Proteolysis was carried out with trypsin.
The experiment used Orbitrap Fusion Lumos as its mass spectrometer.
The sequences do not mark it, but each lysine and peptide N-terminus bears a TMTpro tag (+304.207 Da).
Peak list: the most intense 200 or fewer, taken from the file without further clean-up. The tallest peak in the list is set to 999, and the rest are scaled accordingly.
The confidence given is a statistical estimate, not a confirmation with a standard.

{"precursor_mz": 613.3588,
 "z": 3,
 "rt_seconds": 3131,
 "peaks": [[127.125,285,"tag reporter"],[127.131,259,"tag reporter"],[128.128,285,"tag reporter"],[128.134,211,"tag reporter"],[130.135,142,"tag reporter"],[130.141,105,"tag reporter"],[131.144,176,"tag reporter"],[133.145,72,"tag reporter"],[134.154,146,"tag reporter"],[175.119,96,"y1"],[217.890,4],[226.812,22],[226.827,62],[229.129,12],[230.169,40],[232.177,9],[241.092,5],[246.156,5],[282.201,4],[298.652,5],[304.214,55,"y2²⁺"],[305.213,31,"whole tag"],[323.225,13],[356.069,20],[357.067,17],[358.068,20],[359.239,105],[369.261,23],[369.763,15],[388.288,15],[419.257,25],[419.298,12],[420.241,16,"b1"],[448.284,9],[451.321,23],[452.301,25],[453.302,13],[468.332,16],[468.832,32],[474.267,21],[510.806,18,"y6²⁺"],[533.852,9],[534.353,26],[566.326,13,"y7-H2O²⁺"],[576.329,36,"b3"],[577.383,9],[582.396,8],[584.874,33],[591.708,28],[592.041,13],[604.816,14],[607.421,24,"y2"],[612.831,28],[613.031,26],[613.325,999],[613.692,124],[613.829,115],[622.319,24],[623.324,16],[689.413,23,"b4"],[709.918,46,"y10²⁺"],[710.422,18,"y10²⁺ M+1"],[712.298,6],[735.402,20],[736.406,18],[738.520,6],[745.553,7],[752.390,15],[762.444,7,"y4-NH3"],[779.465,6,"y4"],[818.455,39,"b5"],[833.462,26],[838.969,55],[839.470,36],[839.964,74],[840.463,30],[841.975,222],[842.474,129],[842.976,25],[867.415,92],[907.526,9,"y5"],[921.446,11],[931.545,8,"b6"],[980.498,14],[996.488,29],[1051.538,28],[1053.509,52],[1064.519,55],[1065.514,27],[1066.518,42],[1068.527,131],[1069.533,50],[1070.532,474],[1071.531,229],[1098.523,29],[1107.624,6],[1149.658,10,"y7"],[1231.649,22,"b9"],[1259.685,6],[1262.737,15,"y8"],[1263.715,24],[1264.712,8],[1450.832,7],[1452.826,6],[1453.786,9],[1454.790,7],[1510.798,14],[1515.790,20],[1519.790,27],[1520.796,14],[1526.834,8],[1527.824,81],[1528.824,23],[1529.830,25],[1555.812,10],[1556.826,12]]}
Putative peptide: DGVIEIQGDKR (99%)
PTMs: only the fixed ones | Chemical formula: C67[13C]14H138N18[15N]4O25 | Mass error: -0.5 ppm | Bond coverage: 8 of 10 | Precursor neutral mass: 1837.055 Da | Order not shown by the fragments: G2-V3, G8-D9